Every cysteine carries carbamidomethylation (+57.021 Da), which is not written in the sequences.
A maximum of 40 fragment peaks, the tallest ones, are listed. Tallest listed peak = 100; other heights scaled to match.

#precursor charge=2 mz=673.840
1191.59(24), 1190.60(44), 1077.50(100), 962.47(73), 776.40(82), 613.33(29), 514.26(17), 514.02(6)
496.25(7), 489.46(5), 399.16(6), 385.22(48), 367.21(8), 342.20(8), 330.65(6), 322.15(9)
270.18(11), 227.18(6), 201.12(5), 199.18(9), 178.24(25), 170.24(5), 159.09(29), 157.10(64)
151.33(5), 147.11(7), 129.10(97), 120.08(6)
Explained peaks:
- 147.11: y1 +K
- 385.22: y3 +HT
- 514.26: y4 +E
- 613.33: y5 +V
- 776.40: y6 +Y
- 1077.50: y8 +DW
- 1190.60: y9 +L
- 157.10: b1 +[Carbamyl]-I
- 270.18: b2 +L
- 962.47: b7
- 367.21: y3-H2O
- 496.25: y4-H2O
- 129.10: a1
- 159.09: W immonium
Candidates, best first:
1) [Carbamyl]-ILDWYVEHTK, 85%
Modified residues: carbamylation on the N-terminus
Molecular formula: C63H91N15O18
Backbone bonds with an ion: 7 of 9
Neutral mass: 1345.665 Da

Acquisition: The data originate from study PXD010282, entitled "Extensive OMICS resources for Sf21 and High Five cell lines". Organisms in this study: Spodoptera frugiperda and Trichoplusia ni. The sample: strain: High Five; material: cells; extract: tryptic peptides, high pH reversed-phase prefractionated; method: MaxQuant Andromeda peak list, HCD FTMS. Protease for the digest: trypsin. Charge deconvolution was applied to those fragments whose charge was readable.